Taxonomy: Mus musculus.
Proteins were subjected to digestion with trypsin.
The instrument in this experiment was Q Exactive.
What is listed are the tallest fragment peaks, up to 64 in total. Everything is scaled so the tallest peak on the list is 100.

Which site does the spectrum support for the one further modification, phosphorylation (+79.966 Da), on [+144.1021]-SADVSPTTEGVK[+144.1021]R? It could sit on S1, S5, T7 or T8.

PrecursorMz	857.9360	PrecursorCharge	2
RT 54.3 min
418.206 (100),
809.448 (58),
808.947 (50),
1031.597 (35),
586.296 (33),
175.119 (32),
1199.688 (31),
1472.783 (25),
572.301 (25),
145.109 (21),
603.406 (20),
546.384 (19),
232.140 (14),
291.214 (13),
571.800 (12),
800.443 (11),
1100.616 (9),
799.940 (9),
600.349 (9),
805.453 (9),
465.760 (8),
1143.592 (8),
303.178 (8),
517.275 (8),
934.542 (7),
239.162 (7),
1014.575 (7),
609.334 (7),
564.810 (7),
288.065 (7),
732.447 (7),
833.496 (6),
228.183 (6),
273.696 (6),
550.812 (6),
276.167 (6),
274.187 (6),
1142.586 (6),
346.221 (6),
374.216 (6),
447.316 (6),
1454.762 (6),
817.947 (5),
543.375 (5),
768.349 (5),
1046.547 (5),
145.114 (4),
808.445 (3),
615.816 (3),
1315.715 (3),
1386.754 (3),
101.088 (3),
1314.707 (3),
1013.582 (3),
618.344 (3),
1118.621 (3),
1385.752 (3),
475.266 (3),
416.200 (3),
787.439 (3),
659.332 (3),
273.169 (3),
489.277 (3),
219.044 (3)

y7 at 934.542 and y8 at 1031.597: consistent with S5, not with T7. A modification at S5 accounts for y6 at 833.496, y7 at 934.542 and y8 at 1031.597, whereas one at T8 does not. The site that agrees with b1 at 232.140, b2 at 303.178 and b3 at 418.206 is S5 and not S1. The site is S5: [+144.1021]-SADVS[+79.9663]PTTEGVK[+144.1021]R.

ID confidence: 99%
Peaks accounted for:
  175.12 y1
  447.32 y2
  546.38 y3
  603.41 y4
  732.45 y5
  833.50 y6
  934.54 y7
  1031.60 y8
  232.14 b1
  303.18 b2
  418.21 b3
  517.28 b4
  1013.58 y8-H2O
  1014.58 y8-NH3
  1100.62 y9-H3PO4
  550.81 y9-H3PO4²⁺
  1199.69 y10-H3PO4
  600.35 y10-H3PO4²⁺
  1314.71 y11-H3PO4
  1385.75 y12-H3PO4
  586.30 b5-H3PO4
  489.28 a4
  808.95 parent-H3PO4²⁺
  145.11 cleaved tag
  809.45 parent-H3PO4²⁺ 13C
  1315.72 y11-H3PO4 13C
  1386.75 y12-H3PO4 13C